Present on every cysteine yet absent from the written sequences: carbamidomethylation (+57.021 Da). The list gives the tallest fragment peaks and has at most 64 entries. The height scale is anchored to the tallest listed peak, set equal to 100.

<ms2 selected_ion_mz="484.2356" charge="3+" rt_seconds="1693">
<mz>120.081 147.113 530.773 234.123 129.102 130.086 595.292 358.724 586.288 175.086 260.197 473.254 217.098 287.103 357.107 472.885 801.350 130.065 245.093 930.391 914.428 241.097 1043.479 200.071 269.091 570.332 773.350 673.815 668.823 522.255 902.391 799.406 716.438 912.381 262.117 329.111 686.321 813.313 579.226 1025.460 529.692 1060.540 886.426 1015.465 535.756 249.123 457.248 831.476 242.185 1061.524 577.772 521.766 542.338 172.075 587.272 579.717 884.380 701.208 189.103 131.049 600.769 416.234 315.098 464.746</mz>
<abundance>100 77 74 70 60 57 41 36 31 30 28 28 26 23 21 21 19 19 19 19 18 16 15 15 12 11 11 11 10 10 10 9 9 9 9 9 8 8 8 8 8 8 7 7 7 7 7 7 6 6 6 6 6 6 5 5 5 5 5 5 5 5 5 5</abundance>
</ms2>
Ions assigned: 147.11 y1; 260.20 y2; 716.44 y6; 358.72 y6++; 831.48 y7; 416.23 y7++; 473.25 y8++; 1060.54 y9; 530.77 y9++; 595.29 y10++; 668.82 y11++; 262.12 b2; 129.10 y1-H2O; 130.09 y1-NH3; 242.19 y2-H2O; 464.75 y8-NH3++; 521.77 y9-H2O++; 522.26 y9-NH3++; 586.29 y10-H2O++; 245.09 b2-NH3; 234.12 a2; 457.25 internal-NRSV; 120.08 Imm-F
Suggested sequence: NFEDNDNRSVLK [99%]
Modifications: none; Formula: C60H95N19O23; Share of listed intensity explained: 61%; Bonds covered: 8 of 11; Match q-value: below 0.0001; Protein: Carbonic anhydrase 1 (CA1, P00915); Protein positions: 70-81; Organism: Homo sapiens

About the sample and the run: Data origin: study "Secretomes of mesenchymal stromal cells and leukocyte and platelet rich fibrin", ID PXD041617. The sample was obtained from Homo sapiens. Conditions of this sample: material: L-PRF conditioned medium; extract: conditioned medium, 3 kDa ultrafiltration. Protein digestion was performed with trypsin. Instrument = LTQ Orbitrap Elite; fragmentation = HCD.